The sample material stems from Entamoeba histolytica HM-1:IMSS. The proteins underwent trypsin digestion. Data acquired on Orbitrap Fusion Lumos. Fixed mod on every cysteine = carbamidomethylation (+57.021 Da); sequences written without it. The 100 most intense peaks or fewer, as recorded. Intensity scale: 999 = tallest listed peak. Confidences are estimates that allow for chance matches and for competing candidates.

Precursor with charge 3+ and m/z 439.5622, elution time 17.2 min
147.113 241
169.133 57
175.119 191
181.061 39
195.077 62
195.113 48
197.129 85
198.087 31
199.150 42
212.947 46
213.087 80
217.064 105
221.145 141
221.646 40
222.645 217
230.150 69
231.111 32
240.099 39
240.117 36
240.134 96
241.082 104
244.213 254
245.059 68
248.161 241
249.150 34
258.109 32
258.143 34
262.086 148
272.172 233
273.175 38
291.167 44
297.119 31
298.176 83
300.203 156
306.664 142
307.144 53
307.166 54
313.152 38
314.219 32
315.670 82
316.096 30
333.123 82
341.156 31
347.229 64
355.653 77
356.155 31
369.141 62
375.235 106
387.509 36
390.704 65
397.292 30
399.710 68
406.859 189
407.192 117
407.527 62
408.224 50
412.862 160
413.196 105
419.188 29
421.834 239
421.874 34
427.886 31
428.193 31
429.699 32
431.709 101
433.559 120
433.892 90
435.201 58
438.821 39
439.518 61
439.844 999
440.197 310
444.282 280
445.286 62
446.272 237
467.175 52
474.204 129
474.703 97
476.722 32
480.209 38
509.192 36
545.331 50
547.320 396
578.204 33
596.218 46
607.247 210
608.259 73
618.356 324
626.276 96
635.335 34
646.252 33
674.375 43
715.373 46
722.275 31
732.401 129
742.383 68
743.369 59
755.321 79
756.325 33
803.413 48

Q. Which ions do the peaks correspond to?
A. 147.11: y1 | 248.16: y2 | 347.23: y3 | 444.28: y4 | 222.65: y4^2 | 545.33: y5 | 674.38: y6 | 803.41: y7 | 258.11: b2 | 230.15: y2-H2O | 240.10: b2-H2O | 241.08: b2-NH3 | 369.14: b3-NH3 | 626.28: b5-NH3 | 313.15: b5-H2O^2 | 755.32: b6-NH3 | 428.19: b7-H2O^2 | 476.72: b8-H2O^2 | 433.56: precursor-H2O^3 | 298.18: TPV internal | 433.89: precursor-H2O^3 iso1 | 445.29: y4 iso1 | 756.33: b6-NH3 iso1

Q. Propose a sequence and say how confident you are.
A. QEQKEETPVTK (prob. 99%)